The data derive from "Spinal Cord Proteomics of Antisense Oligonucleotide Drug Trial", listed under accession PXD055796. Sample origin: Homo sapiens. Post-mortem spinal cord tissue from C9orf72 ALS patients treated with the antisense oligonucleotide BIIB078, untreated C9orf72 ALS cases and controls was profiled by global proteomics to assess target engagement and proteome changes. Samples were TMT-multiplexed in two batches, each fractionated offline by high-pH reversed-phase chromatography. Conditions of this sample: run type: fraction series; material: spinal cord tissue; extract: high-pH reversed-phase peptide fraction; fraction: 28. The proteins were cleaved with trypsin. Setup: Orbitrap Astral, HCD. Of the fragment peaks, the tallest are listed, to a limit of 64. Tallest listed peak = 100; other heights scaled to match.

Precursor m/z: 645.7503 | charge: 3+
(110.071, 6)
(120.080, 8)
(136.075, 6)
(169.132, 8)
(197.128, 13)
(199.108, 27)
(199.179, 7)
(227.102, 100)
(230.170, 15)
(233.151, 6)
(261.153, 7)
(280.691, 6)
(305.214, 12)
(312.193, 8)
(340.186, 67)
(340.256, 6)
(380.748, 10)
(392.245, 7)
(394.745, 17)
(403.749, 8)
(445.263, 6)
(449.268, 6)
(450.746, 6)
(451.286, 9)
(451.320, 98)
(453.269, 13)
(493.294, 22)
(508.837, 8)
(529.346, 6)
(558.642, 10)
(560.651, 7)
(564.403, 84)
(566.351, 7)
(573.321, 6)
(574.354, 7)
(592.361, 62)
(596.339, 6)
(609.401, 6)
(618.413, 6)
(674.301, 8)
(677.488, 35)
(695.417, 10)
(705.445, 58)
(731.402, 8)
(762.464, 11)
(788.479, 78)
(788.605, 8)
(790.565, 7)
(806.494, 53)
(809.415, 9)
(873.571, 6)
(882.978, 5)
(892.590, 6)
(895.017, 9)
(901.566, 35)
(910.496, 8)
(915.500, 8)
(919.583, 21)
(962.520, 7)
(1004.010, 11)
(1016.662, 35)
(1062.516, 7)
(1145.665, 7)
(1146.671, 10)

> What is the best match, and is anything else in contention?
1. (+304.21)-STVLTIPEIIIK(+304.21) (almost certain)

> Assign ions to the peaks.
PE-28 internal (199.108) | PE internal (227.102) | cleaved tag (305.214) | TIP internal (312.193) | IPE internal (340.186) | b(1) (392.245) | y(1) (451.320) | IPEI internal (453.269) | b(2) (493.294) | y(6)(2+) (508.837) | y(2) (564.403) | PEIII internal (566.351) | b(3)-18 (574.354) | b(3) (592.361) | y(3) (677.488) | b(4) (705.445) | b(5)-18 (788.479) | y(4) (790.565) | b(5) (806.494) | b(6)-18 (901.566) | b(6) (919.583) | y(6) (1016.662) | b(8) (1145.665) | b(8) M+1 (1146.671)

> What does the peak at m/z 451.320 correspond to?
The m/z 451.320 peak is y(1), meaning the last residue (K), charge 1+.

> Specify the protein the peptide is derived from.
Coagulation factor XIII A chain (F13A1, P00488), residues 625 to 636.